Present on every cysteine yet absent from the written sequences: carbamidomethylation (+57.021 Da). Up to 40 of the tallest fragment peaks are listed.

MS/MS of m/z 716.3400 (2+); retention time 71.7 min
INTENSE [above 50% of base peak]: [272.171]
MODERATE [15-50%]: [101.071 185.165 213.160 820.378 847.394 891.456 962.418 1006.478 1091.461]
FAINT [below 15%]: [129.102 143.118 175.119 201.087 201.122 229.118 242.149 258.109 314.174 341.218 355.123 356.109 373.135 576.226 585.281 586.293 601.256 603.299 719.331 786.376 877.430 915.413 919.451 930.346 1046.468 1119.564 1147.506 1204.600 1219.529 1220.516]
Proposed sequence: VLQEDPSEFDPR
Probability correct: 99%
Molecular formula: C62H94N16O23; Calculated monoisotopic mass: 1430.6678 Da; Precursor mass error: -1.6 ppm; Order not fixed by the main ion series: V1-L2, P6-D10
Fragment annotation:
101.071: imm(Q)
175.119: y1
185.165: a2
213.160: b2
242.149: int. LQ
258.109: int. QE
272.171: y2
341.218: b3
355.123: int. QED-H2O
373.135: int. QED
576.226: int. PSEFD
585.281: b5
601.256: y10-H2O++
847.394: y7
962.418: y8
1091.461: y9
1219.529: y10
Further peaks fit a co-eluting peptide: GIITMEAEGAGEPR, charge 2, m/z 715.85; its peaks: y6 586.293, y8 786.376, y9 915.413, y11 1147.506

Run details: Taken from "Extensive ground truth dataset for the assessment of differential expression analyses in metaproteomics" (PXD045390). Cleaved with trypsin. MS/MS on Orbitrap Exploris 480, fragmentation by HCD.